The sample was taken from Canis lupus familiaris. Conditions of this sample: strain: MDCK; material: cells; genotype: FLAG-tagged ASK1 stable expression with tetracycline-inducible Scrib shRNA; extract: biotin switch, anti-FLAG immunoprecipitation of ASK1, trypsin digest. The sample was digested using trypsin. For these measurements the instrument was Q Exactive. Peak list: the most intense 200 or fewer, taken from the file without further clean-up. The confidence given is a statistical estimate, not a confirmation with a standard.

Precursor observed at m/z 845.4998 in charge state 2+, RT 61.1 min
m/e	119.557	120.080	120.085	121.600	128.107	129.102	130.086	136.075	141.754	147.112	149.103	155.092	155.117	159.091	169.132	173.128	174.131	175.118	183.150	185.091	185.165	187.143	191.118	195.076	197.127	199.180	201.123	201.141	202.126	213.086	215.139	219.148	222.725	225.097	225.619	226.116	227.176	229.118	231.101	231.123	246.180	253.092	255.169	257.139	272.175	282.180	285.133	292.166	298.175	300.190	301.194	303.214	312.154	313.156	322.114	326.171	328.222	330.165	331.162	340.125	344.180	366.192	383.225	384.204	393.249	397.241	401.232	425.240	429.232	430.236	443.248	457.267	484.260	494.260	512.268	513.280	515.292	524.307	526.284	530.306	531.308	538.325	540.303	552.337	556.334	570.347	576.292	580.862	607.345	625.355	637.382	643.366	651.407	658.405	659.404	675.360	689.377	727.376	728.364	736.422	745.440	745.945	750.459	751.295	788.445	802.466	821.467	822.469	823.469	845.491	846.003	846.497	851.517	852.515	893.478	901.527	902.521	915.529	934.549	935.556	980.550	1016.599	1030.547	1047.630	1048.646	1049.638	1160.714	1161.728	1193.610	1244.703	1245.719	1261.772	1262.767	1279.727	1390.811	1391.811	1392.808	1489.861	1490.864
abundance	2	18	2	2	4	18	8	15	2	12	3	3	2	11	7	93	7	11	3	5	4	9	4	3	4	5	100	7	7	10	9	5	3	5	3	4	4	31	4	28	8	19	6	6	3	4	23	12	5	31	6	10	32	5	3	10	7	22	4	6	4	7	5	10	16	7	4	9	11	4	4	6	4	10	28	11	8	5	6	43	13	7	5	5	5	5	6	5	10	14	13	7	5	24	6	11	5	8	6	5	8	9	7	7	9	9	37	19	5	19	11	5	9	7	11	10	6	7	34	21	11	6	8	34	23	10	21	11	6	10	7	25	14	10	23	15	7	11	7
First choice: SIVETILIYKHFVK (99%)
Modified residues: none; Formula: C82H132N18O20; Intensity explained: 66%; Bond coverage: 12 of 13
Annotation:
imm(F): 120.08
y1-H2O: 129.10
y1-NH3: 130.09
imm(Y): 136.08
y1: 147.11
a2: 173.13
a2 M+1: 174.13
internal TI-CO: 187.14
internal TI-H2O: 197.13
internal IL-CO: 199.18
b2: 201.12
b2 M+1: 202.13
internal TI: 215.14
internal IL: 227.18
internal VE: 229.12
y2: 246.18
internal HF-CO: 257.14
b3-H2O: 282.18
internal HF: 285.13
internal YK: 292.17
b3: 300.19
b3 M+1: 301.19
internal VET-H2O: 312.15
internal VET-H2O M+1: 313.16
internal ETI-H2O: 326.17
internal TIL: 328.22
internal VET: 330.17
internal ETI: 344.18
internal HFV: 384.20
y3: 393.25
b4: 429.23
b4 M+1: 430.24
internal IVET: 443.25
internal ETIL: 457.27
b5-H2O: 512.27
y4-NH3: 513.28
y4: 530.31
y4 M+1: 531.31
internal YKHF: 576.29
y9++: 580.86
b6-H2O: 625.36
b6: 643.37
y5: 658.41
y5 M+1: 659.40
y12-H2O++: 736.42
y12++: 745.44
y12++ M+1: 745.95
y6: 821.47
y6 M+1: 822.47
y6 M+2: 823.47
b8-H2O: 851.52
b8-H2O M+1: 852.52
y7: 934.55
y7 M+1: 935.56
y8: 1047.63
y9: 1160.71
y10: 1261.77
y10 M+1: 1262.77
b11-H2O: 1279.73
y11: 1390.81
y11 M+1: 1391.81
y11 M+2: 1392.81
y12: 1489.86
y12 M+1: 1490.86